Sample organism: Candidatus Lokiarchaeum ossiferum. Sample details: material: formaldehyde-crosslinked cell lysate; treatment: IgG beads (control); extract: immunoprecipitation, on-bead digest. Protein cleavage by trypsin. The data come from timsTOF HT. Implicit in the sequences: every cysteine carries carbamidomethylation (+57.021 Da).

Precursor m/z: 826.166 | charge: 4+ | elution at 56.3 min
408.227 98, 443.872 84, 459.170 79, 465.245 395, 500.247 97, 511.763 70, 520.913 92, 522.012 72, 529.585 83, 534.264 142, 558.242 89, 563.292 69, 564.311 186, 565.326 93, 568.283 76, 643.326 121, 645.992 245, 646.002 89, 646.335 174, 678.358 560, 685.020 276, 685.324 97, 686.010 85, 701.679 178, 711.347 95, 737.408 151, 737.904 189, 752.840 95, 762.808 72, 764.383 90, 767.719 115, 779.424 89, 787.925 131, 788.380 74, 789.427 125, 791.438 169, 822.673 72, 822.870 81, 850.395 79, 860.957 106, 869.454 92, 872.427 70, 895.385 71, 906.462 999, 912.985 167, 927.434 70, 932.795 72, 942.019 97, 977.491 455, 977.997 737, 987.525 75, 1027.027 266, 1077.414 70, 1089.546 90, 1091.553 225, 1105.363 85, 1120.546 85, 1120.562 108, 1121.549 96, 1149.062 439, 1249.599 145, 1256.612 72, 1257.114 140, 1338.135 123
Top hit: MVEVGRHPNINLLTYSEVEDVDLNVGNFK
How sure: 0.99
PTMs: none | Elemental formula: C145H229N39O47S | Monoisotopic mass: 3300.6449 Da | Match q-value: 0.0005
Ions assigned: 408.227 y3 | 465.245 y4 | 564.311 y5 | 678.358 y6 | 791.438 y7 | 1120.562 y10 | 1249.599 y11 | 906.462 b8 | 737.408 b13++ | 787.925 b14++ | 869.454 b15++ | 912.985 b16++ | 977.491 b17++ | 1027.027 b18++ | 685.020 b18+++ | 1091.553 b19++ | 1149.062 b20++ | 987.525 y9-H2O | 779.424 b14-NH3++ | 860.957 b15-NH3++ | 459.170 int. EDVD | 737.904 b13++ iso1 | 977.997 b17++ iso1